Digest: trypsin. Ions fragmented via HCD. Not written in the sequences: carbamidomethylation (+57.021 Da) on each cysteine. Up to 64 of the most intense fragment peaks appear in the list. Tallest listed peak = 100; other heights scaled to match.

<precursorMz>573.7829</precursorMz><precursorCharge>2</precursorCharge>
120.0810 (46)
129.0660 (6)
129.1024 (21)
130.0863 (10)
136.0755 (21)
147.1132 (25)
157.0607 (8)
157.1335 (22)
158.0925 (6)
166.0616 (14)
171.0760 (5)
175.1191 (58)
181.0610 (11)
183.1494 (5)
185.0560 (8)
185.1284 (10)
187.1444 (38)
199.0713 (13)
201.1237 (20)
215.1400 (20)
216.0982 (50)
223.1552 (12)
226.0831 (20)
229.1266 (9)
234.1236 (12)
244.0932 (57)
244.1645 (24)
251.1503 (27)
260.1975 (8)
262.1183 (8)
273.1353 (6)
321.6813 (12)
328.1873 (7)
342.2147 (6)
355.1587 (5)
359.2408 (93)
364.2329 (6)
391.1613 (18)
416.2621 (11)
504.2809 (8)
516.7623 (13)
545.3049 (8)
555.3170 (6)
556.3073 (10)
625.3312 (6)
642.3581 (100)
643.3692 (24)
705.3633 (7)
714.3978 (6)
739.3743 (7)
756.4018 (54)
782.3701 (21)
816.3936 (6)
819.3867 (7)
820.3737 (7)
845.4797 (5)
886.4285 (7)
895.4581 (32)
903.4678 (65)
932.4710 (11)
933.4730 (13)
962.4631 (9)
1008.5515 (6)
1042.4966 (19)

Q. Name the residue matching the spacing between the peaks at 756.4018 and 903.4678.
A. That is a gap of 147.0660, so it matches phenylalanine (F) (residue mass 147.0684).

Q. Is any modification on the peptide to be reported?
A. No modifications to list.

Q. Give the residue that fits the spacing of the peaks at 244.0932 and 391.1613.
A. The distance between the peaks is 147.0681, which fits the residue mass of phenylalanine (F), 147.0684.

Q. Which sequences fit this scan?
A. NEFNPEQLR, 99%

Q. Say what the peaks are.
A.
642.3581: y5
903.4678: y7
175.1191: y1
244.0932: b2
756.4018: y6
216.0982: a2
120.0810: imm F
226.0831: b2-H2O
391.1613: b3
516.7623: y8 2+
234.1236: internal-FN-CO
321.6813: y5 2+
416.2621: y3
262.1183: internal-FN
545.3049: y4
739.3743: y6-NH3
158.0925: y1-NH3
625.3312: y5-NH3
355.1587: internal-PEQ

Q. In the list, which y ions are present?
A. y1, y3, y4, y5, y6, y7 and y8.